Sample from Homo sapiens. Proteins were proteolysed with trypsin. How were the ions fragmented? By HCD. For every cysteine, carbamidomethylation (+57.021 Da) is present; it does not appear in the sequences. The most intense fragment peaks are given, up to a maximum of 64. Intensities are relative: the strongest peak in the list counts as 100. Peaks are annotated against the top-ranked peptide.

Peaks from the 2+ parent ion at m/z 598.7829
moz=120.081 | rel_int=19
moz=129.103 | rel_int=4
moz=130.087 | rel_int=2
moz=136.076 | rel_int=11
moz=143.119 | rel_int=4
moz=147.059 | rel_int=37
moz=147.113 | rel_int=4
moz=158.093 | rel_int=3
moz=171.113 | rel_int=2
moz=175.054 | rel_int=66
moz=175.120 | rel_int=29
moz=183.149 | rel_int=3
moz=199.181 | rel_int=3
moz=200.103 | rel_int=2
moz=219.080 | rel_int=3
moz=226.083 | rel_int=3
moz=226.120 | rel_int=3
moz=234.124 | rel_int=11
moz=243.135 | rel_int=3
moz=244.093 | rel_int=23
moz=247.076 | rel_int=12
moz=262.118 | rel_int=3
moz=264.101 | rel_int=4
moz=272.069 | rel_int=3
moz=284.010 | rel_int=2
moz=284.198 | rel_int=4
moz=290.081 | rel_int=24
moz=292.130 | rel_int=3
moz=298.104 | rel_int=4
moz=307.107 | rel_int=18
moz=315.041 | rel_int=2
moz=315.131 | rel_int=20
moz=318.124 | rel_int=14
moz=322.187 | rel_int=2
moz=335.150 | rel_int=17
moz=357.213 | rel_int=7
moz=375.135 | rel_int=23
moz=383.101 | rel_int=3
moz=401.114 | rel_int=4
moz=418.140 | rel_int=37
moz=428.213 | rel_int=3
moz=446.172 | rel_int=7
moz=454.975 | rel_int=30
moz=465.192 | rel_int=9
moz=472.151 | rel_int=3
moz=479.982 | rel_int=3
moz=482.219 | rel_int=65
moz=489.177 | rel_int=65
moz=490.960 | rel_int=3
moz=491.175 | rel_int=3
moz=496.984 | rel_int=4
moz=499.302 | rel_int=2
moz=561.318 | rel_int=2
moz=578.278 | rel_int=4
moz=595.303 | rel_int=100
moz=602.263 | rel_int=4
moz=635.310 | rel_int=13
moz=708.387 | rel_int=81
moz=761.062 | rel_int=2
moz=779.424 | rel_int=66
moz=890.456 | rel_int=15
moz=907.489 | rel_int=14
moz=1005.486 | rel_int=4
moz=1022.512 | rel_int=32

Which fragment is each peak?
y1 +R (175.120), y2 +C (335.150), y3 +F (482.219), y4 +I (595.303), y5 +I (708.387), y6 +A (779.424), y7 +Q (907.489), y8 +D (1022.512), b1 +(carb)-M (175.054), b2 +D (290.081), b3 +Q (418.140), b4 +A (489.177), b5 +I (602.263), y1-17 (158.093), y2-17 (318.124), y3-17 (465.192), y4-17 (578.278), y7-17 (890.456), y8-17 (1005.486), b2-18 (272.069), b3-17 (401.114), b4-17 (472.151), a1 (147.059), internal-QA (200.103), internal-DQ (244.093), internal-DQA (315.131), internal-DQAI (428.213), immonium F (120.081)

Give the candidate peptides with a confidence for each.
(carb)-MDQAIIFCR
Confidence: 99%
Close rivals: nothing close

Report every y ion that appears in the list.
y1, y2, y3, y4, y5, y6, y7 and y8.